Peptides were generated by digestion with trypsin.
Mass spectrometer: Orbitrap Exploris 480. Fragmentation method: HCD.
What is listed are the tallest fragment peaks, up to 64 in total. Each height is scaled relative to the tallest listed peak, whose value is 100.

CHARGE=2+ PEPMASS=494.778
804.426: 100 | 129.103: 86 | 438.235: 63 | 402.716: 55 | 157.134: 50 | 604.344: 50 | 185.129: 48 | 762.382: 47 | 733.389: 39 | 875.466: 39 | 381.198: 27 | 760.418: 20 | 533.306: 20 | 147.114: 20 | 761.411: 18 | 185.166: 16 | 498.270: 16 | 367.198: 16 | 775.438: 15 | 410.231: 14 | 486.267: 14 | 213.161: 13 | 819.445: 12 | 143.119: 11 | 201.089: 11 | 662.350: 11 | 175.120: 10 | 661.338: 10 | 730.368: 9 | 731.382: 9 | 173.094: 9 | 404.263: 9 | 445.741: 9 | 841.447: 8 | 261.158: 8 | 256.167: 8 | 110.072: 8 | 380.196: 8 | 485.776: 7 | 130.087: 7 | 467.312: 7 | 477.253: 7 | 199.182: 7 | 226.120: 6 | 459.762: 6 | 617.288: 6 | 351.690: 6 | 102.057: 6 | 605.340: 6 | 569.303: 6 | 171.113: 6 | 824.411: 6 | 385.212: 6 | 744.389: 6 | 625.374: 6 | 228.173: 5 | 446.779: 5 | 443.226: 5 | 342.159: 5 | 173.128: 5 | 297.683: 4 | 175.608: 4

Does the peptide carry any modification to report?
None.

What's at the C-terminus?
Arginine (R)

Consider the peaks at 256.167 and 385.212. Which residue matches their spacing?
Gap of 129.045 observed, consistent with residue mass 129.043 for glutamate (E).

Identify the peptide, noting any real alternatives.
LAAEAEKTR 99%

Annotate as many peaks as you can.
- immonium E, 102.057
- a2+, 157.134
- internal-AE-CO, 173.094
- y1+, 175.120
- b2+, 185.129
- internal-AE, 201.089
- a3+, 228.173
- b3+, 256.167
- y6++, 367.198
- b4+, 385.212
- y7++, 402.716
- y3+, 404.263
- y8++, 438.235
- precursor-H2O++, 485.776
- precursor-NH3++, 486.267
- y4+, 533.306
- y5+, 604.344
- y6+, 733.389
- y7+, 804.426
- y8+, 875.466

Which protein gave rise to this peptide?
Small acid-soluble spore protein, alpha/beta-type, conserved site (DEACI_0550, A0A8S0W237), residues 478 to 486.

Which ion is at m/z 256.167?
m/z 256.167 is due to b3+, that is, the first 3 residues (LAA), charge 1+.